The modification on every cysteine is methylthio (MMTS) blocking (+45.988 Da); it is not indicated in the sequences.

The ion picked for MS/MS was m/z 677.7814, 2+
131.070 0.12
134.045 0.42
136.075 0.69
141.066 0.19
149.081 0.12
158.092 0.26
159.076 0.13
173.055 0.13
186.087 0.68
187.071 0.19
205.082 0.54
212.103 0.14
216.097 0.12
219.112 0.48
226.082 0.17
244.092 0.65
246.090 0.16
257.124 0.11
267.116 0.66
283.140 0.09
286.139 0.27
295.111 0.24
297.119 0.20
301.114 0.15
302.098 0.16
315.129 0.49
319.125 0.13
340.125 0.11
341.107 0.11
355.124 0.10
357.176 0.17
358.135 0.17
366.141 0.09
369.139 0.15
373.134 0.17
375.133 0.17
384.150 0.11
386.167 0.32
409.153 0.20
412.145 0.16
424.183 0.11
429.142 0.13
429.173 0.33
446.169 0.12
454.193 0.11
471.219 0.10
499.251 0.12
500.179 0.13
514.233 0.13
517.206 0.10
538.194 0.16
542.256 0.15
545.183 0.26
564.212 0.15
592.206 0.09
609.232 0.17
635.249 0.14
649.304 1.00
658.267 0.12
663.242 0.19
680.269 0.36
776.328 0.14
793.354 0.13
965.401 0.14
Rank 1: YMNEAALGDANAD
Match confidence: very strong
Modifications: none | Formula: C55H83N15O23S | Precursor error: -1.8 ppm | Intensity explained: 56% | Bonds covered: 10 of 12 | Precursor neutral mass: 1353.548 Da | Termini: one end was not made by the enzyme
Ion assignments:
- 134.045: y_1
- 136.075: Y immonium
- 187.071: y_2-18
- 205.082: y_2
- 244.092: internal GDA
- 257.124: internal ANA
- 267.116: a_2
- 286.139: internal LGD
- 295.111: b_2
- 297.119: internal NEA-18
- 301.114: y_3-18
- 302.098: y_3-17
- 315.129: internal NEA
- 319.125: y_3
- 357.176: internal ALGD
- 358.135: internal GDAN
- 373.134: y_4-17
- 375.133: internal MNE
- 386.167: internal NEAA
- 409.153: b_3
- 446.169: internal MNEA
- 538.194: b_4
- 545.183: y_6-17
- 592.206: b_5-17
- 609.232: b_5
- 658.267: y_7-17
- 663.242: b_6-17
- 680.269: b_6
- 776.328: b_7-17
- 793.354: b_7
- 965.401: b_9

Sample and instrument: This sample is of Marchantia polymorpha origin. Protease for the digest: trypsin. MS instrument: Orbitrap Exploris 480 | fragmentation: HCD.